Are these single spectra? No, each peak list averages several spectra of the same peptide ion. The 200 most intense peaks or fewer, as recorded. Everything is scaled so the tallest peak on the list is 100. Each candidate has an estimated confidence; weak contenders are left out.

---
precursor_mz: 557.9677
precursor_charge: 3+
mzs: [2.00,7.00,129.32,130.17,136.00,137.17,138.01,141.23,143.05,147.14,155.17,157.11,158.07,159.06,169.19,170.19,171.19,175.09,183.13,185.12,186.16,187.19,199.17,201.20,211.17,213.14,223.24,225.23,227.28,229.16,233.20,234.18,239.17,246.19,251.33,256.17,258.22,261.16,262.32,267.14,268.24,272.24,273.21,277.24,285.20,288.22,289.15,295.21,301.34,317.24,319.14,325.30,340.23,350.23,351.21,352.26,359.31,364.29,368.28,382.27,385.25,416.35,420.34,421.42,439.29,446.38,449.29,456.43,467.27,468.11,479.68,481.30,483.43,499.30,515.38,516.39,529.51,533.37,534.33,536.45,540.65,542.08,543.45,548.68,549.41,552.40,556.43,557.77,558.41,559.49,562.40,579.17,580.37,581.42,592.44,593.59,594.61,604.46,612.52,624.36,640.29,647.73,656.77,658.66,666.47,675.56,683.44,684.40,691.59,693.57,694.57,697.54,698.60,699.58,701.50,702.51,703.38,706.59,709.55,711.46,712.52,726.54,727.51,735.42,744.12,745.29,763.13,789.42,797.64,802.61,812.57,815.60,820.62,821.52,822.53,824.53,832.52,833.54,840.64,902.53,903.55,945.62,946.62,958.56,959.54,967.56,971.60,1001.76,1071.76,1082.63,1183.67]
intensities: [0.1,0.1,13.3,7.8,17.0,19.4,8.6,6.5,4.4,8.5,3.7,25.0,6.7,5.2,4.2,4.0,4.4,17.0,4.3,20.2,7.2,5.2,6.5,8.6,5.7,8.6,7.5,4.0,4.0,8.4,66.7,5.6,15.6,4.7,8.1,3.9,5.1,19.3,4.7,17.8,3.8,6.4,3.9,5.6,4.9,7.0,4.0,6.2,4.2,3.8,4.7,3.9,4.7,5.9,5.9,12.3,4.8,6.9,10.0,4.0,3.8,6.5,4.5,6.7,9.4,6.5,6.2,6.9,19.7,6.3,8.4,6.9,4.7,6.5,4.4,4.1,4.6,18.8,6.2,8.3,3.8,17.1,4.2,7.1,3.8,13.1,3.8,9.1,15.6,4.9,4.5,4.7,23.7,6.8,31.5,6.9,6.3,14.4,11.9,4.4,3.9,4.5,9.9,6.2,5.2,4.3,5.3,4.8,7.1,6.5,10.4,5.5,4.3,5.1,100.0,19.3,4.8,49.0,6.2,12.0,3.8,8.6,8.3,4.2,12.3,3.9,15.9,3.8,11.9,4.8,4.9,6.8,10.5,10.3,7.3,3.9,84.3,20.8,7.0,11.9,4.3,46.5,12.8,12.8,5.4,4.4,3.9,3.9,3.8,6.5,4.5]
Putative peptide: FLVETHIMPASSIAR, probability 0.99
Modified residues: none
Calculated monoisotopic mass: 1670.8814 Da
Intensity explained: 42%
Cleavages seen: 13 of 14
Peak assignments:
701.50 → y7
832.52 → y8
233.20 → a2
706.59 → y13++
945.62 → y9
592.44 → y11++
157.11 → y1-H2O
833.54 → y8 iso1
702.51 → y7 iso1
261.16 → b2
533.37 → y5
542.08 → y10++
175.09 → y1
763.13 → y14++
604.46 → y6
552.40 → p-H2O+++
946.62 → y9 iso1
229.16 → y2-NH3
1082.63 → y10
446.38 → y4
534.33 → y5 iso1
359.31 → y3
246.19 → y2
1183.67 → y11
515.38 → y5-H2O
971.60 → b8

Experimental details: The specimen is from Zea mays. MS/MS fragmentation: HCD. The fragment scans are low resolution (about ±0.5 m/z).